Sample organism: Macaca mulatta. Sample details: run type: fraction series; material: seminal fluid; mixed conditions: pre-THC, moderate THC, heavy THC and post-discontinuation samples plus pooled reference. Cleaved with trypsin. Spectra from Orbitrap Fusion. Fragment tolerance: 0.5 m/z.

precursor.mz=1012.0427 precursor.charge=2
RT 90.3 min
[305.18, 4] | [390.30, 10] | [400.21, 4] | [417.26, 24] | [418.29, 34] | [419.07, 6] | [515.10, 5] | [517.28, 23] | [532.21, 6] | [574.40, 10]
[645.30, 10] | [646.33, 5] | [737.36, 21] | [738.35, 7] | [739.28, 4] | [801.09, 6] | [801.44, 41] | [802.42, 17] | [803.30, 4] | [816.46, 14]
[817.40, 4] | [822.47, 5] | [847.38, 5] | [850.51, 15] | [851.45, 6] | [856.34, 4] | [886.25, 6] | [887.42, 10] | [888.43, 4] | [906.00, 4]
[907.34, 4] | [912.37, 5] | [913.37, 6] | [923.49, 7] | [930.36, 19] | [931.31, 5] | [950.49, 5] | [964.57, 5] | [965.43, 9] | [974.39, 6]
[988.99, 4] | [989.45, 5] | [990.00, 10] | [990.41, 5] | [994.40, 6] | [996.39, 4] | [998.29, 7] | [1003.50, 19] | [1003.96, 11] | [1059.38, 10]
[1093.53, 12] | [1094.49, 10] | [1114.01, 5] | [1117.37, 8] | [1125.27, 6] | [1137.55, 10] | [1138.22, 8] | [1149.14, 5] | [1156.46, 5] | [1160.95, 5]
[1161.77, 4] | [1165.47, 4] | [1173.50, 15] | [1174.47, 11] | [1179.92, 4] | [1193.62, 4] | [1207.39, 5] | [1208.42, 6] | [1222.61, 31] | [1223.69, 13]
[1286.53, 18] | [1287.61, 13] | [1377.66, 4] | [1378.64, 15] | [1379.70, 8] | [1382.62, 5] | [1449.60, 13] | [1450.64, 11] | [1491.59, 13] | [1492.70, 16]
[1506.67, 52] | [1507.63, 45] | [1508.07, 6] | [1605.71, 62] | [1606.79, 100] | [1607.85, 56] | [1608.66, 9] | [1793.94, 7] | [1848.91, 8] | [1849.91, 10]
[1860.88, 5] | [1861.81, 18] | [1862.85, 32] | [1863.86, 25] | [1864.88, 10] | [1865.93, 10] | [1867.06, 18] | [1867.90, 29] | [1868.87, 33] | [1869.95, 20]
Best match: (+304.21)-IVGYLNEEGVLDQNR
Estimated confidence: near certain
Competing matches: none in contention
PTMs: a TMTpro tag on the N-terminus | Formula: C82[13C]7H144N22[15N]2O29 | Share of listed intensity explained: 62% | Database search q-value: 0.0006 | Residues whose order the peaks leave open: G9-V10, Q13-N14
Assignments: a1 390.30, y3-NH3 400.21, y3 417.26, b1 418.29, y4-NH3 515.10, b2 517.28, y4 532.21, b3 574.40, y5 645.30, y5 isotope 646.33, b4 737.36, b4 isotope 738.35, y7 801.44, y7 isotope 802.42, a5 822.47, b5 850.51, b5 isotope 851.45, y8-H2O 912.37, y8-NH3 913.37, y8 930.36, y8 isotope 931.31, b6 964.57, prec-NH3 2+ 1003.96, y9 1059.38, b7 1093.53, b7 isotope 1094.49, y10-NH3 1156.46, y10 1173.50, y10 isotope 1174.47, b8 1222.61, b8 isotope 1223.69, y11 1286.53, y11 isotope 1287.61, b10 1378.64, b10 isotope 1379.70, y12 1449.60, y12 isotope 1450.64, y13 1506.67, y13 isotope 1507.63, y14 1605.71, b12 1606.79, b12 isotope 1607.85, b14 1848.91, b14 isotope 1849.91